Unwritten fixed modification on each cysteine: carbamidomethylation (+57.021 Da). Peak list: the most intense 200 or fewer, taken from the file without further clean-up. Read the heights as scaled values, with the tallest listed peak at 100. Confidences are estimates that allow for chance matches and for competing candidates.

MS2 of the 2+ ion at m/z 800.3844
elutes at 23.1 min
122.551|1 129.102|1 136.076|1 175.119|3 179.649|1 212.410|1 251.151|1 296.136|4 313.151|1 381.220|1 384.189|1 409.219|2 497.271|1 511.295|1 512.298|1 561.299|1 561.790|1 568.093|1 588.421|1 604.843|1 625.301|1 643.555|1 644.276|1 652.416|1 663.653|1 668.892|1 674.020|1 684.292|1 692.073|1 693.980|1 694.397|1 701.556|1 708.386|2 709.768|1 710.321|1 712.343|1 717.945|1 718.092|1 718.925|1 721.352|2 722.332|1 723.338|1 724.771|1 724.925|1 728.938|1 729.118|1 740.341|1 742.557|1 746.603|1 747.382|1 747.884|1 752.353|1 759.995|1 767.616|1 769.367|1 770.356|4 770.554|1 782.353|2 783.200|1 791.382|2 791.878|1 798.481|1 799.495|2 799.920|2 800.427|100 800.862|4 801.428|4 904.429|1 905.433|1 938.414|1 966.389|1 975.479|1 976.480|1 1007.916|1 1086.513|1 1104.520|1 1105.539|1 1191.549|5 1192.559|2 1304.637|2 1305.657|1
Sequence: TGHLSEADIDASVER (99%)
Modifications: none; Chemical formula: C65H106N20O27; Mass error: +0.4 ppm
Annotation: y1 = 175.119, b3 = 296.136, b4 = 409.219, y5 = 561.299, b6 = 625.301, y13-H2O++ = 712.343, y13++ = 721.352, precursor-H2O++ = 791.382, precursor-H2O++ 13C = 791.878, y8 = 904.429, y8 13C = 905.433, y9 = 975.479, y9 13C = 976.480, y10-H2O = 1086.513, y10 = 1104.520, y11 = 1191.549, y11 13C = 1192.559, y12 = 1304.637

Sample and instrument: Peptides were produced with trypsin as the protease. Fragmentation by HCD; spectra measured on LTQ Orbitrap Elite.